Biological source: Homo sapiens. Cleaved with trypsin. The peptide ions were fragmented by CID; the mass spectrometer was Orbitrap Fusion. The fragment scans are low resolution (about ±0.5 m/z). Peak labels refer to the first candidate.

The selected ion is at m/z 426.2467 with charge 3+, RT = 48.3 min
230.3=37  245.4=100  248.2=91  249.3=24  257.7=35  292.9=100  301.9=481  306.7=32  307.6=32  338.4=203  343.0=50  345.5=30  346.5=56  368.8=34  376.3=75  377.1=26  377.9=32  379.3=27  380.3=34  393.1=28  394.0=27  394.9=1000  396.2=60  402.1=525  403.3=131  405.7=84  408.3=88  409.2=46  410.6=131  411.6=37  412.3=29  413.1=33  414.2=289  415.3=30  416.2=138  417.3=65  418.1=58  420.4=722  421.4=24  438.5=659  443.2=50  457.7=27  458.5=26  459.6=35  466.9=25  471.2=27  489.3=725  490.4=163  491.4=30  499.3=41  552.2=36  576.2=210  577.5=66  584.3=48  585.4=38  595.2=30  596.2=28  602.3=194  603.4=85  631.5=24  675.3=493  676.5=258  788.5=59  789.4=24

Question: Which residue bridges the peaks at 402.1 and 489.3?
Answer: Between the peaks lies a gap of 87.2, matching serine (S), for which the residue mass is 87.0.

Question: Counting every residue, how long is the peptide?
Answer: Number of residues: 10.

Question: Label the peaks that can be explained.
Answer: 402.1 -> y3 +GK[Acetyl]R | 489.3 -> y4 +S | 245.4 -> y4++ | 602.3 -> y5 +L | 301.9 -> y5++ | 576.2 -> b4 | 675.3 -> b5 +V | 338.4 -> b5++ | 788.5 -> b6 +L | 394.9 -> b6++ | 438.5 -> b7++ +S | 471.2 -> y4-H2O | 420.4 -> precursor-H2O+++ | 403.3 -> y3 13C | 490.4 -> y4 13C | 603.4 -> y5 13C | 789.4 -> b6 13C

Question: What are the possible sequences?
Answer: [TMT6plex]-ASMGVLSGK[Acetyl]R
Confidence: 99%
Other possibilities: none

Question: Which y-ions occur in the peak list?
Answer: y3, y4 and y5.

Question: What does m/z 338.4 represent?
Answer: The ion observed at m/z 338.4 is b5++. It represents the first 5 residues (ASMGV), charge 2+.